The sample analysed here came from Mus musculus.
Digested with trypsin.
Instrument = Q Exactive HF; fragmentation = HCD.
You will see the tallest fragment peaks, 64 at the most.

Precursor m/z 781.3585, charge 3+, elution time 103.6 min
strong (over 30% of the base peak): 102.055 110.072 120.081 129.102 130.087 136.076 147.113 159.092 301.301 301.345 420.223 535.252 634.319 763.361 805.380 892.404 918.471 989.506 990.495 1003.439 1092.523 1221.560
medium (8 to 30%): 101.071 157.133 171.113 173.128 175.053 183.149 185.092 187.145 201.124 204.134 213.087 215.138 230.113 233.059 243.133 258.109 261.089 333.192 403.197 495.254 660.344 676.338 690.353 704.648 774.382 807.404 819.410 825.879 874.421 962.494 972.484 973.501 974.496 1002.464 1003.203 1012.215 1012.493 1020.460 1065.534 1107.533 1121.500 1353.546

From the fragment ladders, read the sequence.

The precursor ion at m/z 781.3585 carries charge 3+, so its neutral mass is 2341.054 Da.

The y ions, taken from the C-terminus, build up from water plus a proton (19.018):
y1 147.113: +128.095 = K
y2 333.192: +186.079 = W
y3 420.223: +87.031 = S
y4 535.252: +115.029 = D
y5 634.319: +99.067 = V
y6 763.361: +129.042 = E
y7 892.404: +129.043 = E
y8 1020.460: +128.056 = Q
y9 1121.500: +101.040 = T
y11 1353.546: +232.046 = a mass that would fit C + E
From the final y ion to the full peptide (MH+): 988.51 = residues left unassigned

b series from the N-terminal end, starting value H+ (1.007):
b? 676.338: +675.331 = residues left unassigned
b? 805.380: +129.042 = E
b? 918.471: +113.091 = L/I
b? 989.506: +71.035 = A
b? 1092.523: +103.017 = C
b? 1221.560: +129.037 = E

From these steps alone: {675.331}ELACETQEEVDSWK. I and L are not distinguished.

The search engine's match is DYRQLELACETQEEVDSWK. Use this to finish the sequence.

675.331: DYRQL, 675.334 by calculation
The peptide's calculated mass is 2341.053 Da.

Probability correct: 99%
What each peak is: imm(Q) 101.071, imm(E) 102.055, y1-H2O 129.102, y1-NH3 130.087, imm(Y) 136.076, y1 147.113, imm(W) 159.092, AC internal 175.053, LE-CO internal 215.138, TQ internal 230.113, CE internal 233.059, LE internal 243.133, QE internal 258.109, b2-H2O 261.089, y2 333.192, b6++ 403.197, y3 420.223, b8++ 495.254, y4 535.252, y5 634.319, b5 676.338, y6 763.361, b6 805.380, y7 892.404, b7 918.471, b8-NH3 972.484, b8 989.506, y8-H2O 1002.464, y8-NH3 1003.439, y8 1020.460, b9 1092.523, y9 1121.500, b10 1221.560, y11 1353.546